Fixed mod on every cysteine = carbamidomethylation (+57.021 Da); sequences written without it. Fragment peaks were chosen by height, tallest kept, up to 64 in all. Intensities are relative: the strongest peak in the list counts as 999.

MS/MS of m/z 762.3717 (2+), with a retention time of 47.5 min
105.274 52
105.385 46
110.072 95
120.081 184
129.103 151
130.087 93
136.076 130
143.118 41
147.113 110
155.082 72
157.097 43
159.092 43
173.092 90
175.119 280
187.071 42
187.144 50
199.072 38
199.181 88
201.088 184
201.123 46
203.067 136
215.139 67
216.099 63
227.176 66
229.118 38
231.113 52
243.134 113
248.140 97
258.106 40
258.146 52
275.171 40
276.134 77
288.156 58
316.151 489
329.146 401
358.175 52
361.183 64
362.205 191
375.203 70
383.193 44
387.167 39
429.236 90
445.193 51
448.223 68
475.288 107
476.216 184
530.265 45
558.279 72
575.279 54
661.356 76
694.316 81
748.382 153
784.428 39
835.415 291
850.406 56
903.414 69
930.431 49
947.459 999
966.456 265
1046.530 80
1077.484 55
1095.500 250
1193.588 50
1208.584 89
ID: SDLLEMSSGELSQK, almost certain
Molecular formula: C62H106N16O26S
Precursor error: +6.8 ppm
Explained intensity: 37%
Backbone bonds with an ion: 11 of 13
Precursor neutral mass: 1522.729 Da
Order taken from the database: S1-D2, G9-E10
Matched peaks: y1-H2O at 129.103, y1-NH3 at 130.087, y1 at 147.113, b2 at 203.067, y2-NH3 at 258.146, y2 at 275.171, a3 at 288.156, b3 at 316.151, y3 at 362.205, b4 at 429.236, y4 at 475.288, b5 at 558.279, y6 at 661.356, y7 at 748.382, y8 at 835.415, y9 at 966.456, y10-H2O at 1077.484, y10 at 1095.500, y11 at 1208.584
Likely interfering peptide: AEQFVPGVGFEADR, 2+, precursor 761.37. Ions: y1 at 175.119, b2 at 201.088, b3 at 329.146, y3 at 361.183, b4 at 476.216, b5 at 575.279, y6 at 694.316, y8 at 850.406, y9 at 947.459, y10 at 1046.530

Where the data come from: Proteins were cut into peptides with trypsin. Precursors were fragmented using HCD.